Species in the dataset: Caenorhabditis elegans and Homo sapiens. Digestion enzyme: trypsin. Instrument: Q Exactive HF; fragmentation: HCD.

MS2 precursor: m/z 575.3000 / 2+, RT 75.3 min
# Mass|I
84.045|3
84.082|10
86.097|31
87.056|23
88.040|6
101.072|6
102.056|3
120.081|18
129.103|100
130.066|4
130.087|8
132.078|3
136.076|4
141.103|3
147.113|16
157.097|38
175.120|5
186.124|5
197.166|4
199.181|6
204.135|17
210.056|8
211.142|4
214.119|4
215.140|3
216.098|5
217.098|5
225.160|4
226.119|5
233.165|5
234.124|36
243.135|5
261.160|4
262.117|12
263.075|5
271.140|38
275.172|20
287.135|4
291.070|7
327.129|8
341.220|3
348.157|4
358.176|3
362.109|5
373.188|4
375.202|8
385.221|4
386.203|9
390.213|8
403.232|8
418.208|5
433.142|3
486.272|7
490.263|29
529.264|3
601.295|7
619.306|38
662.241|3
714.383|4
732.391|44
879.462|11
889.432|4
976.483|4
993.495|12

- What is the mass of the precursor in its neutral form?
  Subtract 1.00728 from the m/z and multiply the result by 2: 1148.585 Da.

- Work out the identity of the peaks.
  y1 +K 147.113, y2 +G 204.135, y3 +A 275.172, y4 +Q 403.232, y5 +S 490.263, y6 +E 619.306, y7 +L 732.391, y8 +F 879.462, y9 +N 993.495, b2 +GV 157.097, b3 +N 271.140, b4 +F 418.208, y1-NH3 130.087, y2-H2O 186.124, y4-H2O 385.221, y4-NH3 386.203, y6-H2O 601.295, y7-H2O 714.383, y9-NH3 976.483, a2 129.103, a4 390.213, VN internal 214.119, LE-CO internal 215.140, SQ internal 216.098, FL-CO internal 233.165, NF-CO internal 234.124, LE internal 243.135, FL internal 261.160, NF internal 262.117, SQA internal 287.135, NFL internal 375.202, imm E-H2O 84.045, imm K-NH3 84.082, imm L/I 86.097, imm N 87.056, imm Q 101.072, imm E 102.056, imm F 120.081

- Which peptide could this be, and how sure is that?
  1. GVNFLESQAGK, 99%

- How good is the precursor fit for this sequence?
  The theoretical m/z is 575.2986, which gives an error of +2.5 ppm.